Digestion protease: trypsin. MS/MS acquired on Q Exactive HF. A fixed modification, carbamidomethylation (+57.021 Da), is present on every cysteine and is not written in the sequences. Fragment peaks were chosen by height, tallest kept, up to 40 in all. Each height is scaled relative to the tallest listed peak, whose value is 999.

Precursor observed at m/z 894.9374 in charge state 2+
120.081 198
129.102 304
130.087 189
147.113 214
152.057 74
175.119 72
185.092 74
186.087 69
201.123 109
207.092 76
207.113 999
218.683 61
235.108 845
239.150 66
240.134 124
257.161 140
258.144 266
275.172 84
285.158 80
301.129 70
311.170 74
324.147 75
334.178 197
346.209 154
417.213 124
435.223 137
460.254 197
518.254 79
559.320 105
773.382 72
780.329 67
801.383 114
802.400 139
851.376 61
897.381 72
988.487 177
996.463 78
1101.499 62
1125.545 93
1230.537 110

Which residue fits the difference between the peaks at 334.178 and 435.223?
Measured gap 101.045 versus residue mass 101.048: a match to threonine (T).

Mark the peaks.
207.113 a2 | 235.108 b2 | 129.102 y1-H2O | 258.144 y2-NH3 | 147.113 y1 | 120.081 imm(F) | 334.178 b3 | 460.254 y4 | 130.087 y1-NH3 | 988.487 y8 | 346.209 y3 | 257.161 y2-H2O | 802.400 y7 | 435.223 b4 | 417.213 b4-H2O | 801.383 b7 | 1230.537 b10 | 201.123 internal VT | 559.320 y5 | 1125.545 y9 | 275.172 y2 | 285.158 internal VNA | 518.254 b5-H2O | 324.147 internal HW | 301.129 internal WN | 186.087 internal NA | 1101.499 b9

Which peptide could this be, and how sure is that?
{"SFVTTQHWNEVNAQK": "very strong"}

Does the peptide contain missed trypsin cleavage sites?
None present.

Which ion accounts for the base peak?
What appears at m/z 207.113 is a2, namely the first 2 residues (SF), charge 1+, minus CO.

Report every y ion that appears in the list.
y1, y2, y3, y4, y5, y7, y8 and y9.

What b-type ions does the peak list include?
b2, b3, b4, b7, b9 and b10.